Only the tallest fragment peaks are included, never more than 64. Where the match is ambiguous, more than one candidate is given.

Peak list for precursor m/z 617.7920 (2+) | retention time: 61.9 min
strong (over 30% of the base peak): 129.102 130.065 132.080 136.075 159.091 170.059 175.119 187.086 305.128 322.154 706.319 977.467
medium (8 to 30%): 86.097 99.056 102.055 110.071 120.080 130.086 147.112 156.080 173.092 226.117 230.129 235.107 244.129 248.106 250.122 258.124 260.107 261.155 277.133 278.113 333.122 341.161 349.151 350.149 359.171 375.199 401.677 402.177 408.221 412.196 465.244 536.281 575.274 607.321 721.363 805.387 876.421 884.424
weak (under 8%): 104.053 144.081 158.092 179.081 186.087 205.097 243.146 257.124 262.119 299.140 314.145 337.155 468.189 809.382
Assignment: AWTAVMAEAER
Chance of being right: 0.98
Modified residues: none | Elemental formula: C53H83N15O17S | Calculated mass: 1233.5812 Da | Bonds covered: 7 of 10 | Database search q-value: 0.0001 | Protein match: Protein kinase C and casein kinase substrate in neurons 2 (PACSIN2, A0ABI7Y6R8) | Residues: 137-147 | Observed mass: 1233.569 Da | Stretches of unproven order: A1-W2, A7-E8, A9-E10
Identified fragments:
* 175.119 = y1
* 375.199 = y3
* 575.274 = y5
* 706.319 = y6
* 805.387 = y7
* 876.421 = y8
* 977.467 = y9
* 258.124 = b2
* 359.171 = b3
* 158.092 = y1-NH3
* 341.161 = b3-H2O
* 412.196 = b4-H2O
* 230.129 = a2
* 102.055 = E immonium
* 104.053 = M immonium
* 159.091 = W immonium
Probable second peptide in the scan: WYYNAAGFNK (2+, m/z 617.29): y1 147.112, y2 261.155, b2 350.149, y3 408.221, y4 465.244, y5 536.281, y6 607.321, y7 721.363, y8 884.424

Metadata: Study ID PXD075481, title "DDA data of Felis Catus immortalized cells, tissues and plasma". organism=Felis catus. Resource study building a PeptideAtlas of the domestic cat proteome from immortalized feline cell lines, several tissues and serum using DDA proteomics. Tissues come from a single healthy cat, acquired as technical replicate runs; the aim is identification coverage, not comparison between groups. Recorded for this sample: material: brain tissue; health: healthy. Digestion of the proteins employed trypsin. Instrument = Q Exactive HF; fragmentation = HCD.